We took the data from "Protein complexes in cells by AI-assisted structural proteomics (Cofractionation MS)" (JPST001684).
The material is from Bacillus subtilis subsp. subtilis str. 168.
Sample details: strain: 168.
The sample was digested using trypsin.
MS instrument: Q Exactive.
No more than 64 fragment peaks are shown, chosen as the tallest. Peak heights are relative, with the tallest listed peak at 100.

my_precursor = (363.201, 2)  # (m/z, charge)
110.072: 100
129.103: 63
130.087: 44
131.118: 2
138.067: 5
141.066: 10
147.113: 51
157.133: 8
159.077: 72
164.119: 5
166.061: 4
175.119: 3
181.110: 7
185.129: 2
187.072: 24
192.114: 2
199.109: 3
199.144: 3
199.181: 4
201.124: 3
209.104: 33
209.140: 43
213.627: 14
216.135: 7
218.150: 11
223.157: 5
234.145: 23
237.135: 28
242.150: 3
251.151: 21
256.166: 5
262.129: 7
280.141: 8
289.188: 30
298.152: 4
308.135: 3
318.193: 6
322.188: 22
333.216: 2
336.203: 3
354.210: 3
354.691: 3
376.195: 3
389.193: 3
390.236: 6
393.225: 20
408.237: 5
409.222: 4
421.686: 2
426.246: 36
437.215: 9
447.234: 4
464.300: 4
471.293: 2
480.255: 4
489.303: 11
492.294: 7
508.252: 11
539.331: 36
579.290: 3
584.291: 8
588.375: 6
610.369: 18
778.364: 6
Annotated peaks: 147.113 is y1+ +K, 218.150 is y2+ +A, 289.188 is y3+ +A, 426.246 is y4+ +H, 213.627 is y4++, 539.331 is y5+ +L, 610.369 is y6+ +A, 187.072 is b2+ +DA, 437.215 is b4+ +LH, 508.252 is b5+ +A, 579.290 is b6+ +A, 129.103 is y1-H2O+, 130.087 is y1-NH3+, 201.124 is y2-NH3+, 408.237 is y4-H2O+, 409.222 is y4-NH3+, 159.077 is a2+, 480.255 is a5+, 354.691 is parent-NH3++, 157.133 is int. AL-CO, 181.110 is int. HA-CO, 185.129 is int. AL, 209.104 is int. HA, 223.157 is int. LH-CO, 251.151 is int. LH, 280.141 is int. HAA, 322.188 is int. ALH, 393.225 is int. ALHA, 110.072 is H immonium
Rank 1: DALHAAK (prob. 99%)
Modifications: none
Calculated monoisotopic mass: 724.3868 Da
Matched intensity: 73%
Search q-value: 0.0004
Precursor neutral mass: 724.387 Da
Order not fixed by the main ion series: none